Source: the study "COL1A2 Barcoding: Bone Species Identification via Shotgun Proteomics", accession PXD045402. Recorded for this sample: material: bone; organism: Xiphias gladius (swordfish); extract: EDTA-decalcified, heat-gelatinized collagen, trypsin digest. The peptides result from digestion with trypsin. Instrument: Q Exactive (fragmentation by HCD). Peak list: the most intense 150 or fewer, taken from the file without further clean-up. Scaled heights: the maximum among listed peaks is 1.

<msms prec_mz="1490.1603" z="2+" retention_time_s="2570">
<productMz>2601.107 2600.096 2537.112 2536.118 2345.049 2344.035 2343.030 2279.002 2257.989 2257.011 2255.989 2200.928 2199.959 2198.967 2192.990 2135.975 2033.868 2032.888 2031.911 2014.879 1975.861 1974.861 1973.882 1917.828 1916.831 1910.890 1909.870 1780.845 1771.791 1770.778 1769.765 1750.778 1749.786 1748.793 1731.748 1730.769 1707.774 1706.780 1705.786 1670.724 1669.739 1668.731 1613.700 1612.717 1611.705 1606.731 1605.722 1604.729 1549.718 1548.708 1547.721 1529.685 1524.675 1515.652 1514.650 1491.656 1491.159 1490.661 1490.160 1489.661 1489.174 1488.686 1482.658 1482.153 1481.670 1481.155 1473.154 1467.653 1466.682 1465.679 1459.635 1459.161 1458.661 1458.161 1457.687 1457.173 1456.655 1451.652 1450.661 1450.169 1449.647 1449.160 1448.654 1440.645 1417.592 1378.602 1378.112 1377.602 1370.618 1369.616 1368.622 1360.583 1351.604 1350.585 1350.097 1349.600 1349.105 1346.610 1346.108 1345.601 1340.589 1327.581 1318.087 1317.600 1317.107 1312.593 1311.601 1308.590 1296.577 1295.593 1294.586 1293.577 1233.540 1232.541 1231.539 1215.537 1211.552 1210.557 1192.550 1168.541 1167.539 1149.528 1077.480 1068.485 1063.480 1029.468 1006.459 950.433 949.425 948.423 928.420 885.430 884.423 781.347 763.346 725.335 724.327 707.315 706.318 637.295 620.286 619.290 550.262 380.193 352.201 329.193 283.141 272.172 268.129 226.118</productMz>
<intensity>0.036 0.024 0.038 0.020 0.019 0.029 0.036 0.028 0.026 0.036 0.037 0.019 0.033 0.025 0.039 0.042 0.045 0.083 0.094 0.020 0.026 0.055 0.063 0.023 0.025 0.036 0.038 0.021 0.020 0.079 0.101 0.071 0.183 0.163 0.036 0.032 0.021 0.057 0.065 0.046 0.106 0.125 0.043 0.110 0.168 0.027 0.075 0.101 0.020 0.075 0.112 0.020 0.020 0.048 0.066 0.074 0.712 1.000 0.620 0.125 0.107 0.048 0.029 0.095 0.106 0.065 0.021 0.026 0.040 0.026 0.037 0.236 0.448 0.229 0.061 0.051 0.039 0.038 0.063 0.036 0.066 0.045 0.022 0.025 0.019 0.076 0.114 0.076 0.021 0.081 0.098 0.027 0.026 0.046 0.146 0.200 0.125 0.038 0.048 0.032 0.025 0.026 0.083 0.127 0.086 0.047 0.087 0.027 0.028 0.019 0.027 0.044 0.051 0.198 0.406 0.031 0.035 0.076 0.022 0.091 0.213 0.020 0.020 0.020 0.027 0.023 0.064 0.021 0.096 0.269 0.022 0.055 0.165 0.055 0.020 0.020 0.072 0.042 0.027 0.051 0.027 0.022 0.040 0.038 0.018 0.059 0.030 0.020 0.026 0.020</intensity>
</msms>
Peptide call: unassigned
Neutral mass: 2978.306 Da